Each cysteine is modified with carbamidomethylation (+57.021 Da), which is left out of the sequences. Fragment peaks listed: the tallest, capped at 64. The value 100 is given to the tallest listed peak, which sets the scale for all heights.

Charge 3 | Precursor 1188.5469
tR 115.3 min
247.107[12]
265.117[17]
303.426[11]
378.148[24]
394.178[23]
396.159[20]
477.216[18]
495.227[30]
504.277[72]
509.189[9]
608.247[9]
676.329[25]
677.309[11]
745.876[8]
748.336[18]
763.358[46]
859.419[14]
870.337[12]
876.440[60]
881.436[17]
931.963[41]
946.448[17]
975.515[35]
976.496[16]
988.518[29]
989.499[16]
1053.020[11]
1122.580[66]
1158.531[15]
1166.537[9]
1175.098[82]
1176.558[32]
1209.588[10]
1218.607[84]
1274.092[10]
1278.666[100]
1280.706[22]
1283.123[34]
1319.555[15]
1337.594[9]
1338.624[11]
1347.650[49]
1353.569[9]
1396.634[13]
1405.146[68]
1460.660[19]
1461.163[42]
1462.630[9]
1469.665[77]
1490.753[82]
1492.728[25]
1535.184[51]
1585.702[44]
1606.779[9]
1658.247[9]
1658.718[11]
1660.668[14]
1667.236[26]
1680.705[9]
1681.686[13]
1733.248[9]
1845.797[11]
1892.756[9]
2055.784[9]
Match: VMYTMEDEESPFEITRDPDGVFVLSGDSLER
How sure: 0.99
PTMs: none
Formula: C154H235N37O56S2
Calculated mass: 3562.6120 Da
Error: +1.9 ppm
Bond coverage: 21 of 30
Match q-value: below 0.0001
Protein: GTPase Obg (obgE, A0ABM5LZJ7)
Location: 347-377
Neutral mass: 3562.619 Da
Fragment matches:
* 247.107 = internal-YT-H2O
* 265.117 = internal-YT
* 378.148 = internal-MYT-H2O
* 394.178 = b3
* 396.159 = internal-MYT
* 477.216 = b4-H2O
* 495.227 = b4
* 504.277 = y4
* 608.247 = b5-H2O
* 676.329 = y6
* 745.876 = y14 2+
* 763.358 = y7
* 859.419 = y8-NH3
* 870.337 = b7
* 876.440 = y8
* 881.436 = y16 2+
* 931.963 = y17 2+
* 975.515 = y9
* 988.518 = y18 2+
* 1053.020 = y19 2+
* 1122.580 = y10
* 1175.098 = y21 2+
* 1209.588 = y22-H2O 2+
* 1218.607 = y22 2+
* 1278.666 = y12
* 1283.123 = y23 2+
* 1338.624 = y24-H2O 2+
* 1347.650 = y24 2+
* 1396.634 = y25-NH3 2+
* 1405.146 = y25 2+
* 1460.660 = y26-H2O 2+
* 1461.163 = y26-NH3 2+
* 1469.665 = y26 2+
* 1490.753 = y14
* 1535.184 = y27 2+
* 1585.702 = y28 2+
* 1658.247 = y29-H2O 2+
* 1658.718 = y29-NH3 2+
* 1667.236 = y29 2+

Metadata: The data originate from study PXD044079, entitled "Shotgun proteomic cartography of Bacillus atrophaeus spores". The biological source of the sample is Bacillus atrophaeus ATCC 9372. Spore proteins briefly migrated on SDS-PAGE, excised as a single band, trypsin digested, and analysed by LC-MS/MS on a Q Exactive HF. Experimental condition: strain: ATCC 9372; material: spores; extract: SDS-PAGE single band, trypsin digest. Peptides were produced with trypsin as the protease. Data were collected on Q Exactive HF.